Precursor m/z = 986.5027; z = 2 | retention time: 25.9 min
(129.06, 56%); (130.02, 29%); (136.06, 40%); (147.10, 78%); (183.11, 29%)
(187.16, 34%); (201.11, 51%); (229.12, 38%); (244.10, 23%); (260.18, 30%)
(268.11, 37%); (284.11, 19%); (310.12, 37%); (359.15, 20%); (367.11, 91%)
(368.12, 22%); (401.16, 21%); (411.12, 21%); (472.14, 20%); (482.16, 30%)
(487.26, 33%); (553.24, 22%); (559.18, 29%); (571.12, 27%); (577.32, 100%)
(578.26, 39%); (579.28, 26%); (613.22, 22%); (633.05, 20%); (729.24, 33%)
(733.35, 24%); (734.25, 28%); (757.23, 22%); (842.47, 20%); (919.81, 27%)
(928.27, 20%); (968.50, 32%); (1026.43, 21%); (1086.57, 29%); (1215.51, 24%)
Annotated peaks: 129.06: y_1-H2O | 147.10: y_1 | 201.11: a_2 | 229.12: b_2 | 260.18: y_2 | 310.12: b_3-H2O | 359.15: y_3 | 401.16: a_4 | 411.12: b_4-H2O | 482.16: b_5-H2O | 487.26: y_4 | 553.24: b_6-H2O | 757.23: b_7 | 842.47: y_7 | 1086.57: y_9 | 1215.51: y_10
Proposed peptide: EVVTAAWEEDQQVQVLK 99%
PTMs: none; Cleavages seen: 8 of 16; Protein match: DNA repair protein complementing XP-C cells homolog (Xpc, Q24595); Protein positions: 1245-1261; Precursor neutral mass: 1970.991 Da; Order taken from the database: E1-V2, V3-W7, E9-D10, Q11-V13

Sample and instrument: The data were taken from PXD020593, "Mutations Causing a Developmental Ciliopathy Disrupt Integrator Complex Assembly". The study's record names Drosophila melanogaster and Homo sapiens. The protease here was trypsin. The peptides were measured on Orbitrap Fusion. MS2 resolution: low (0.5 m/z tolerance).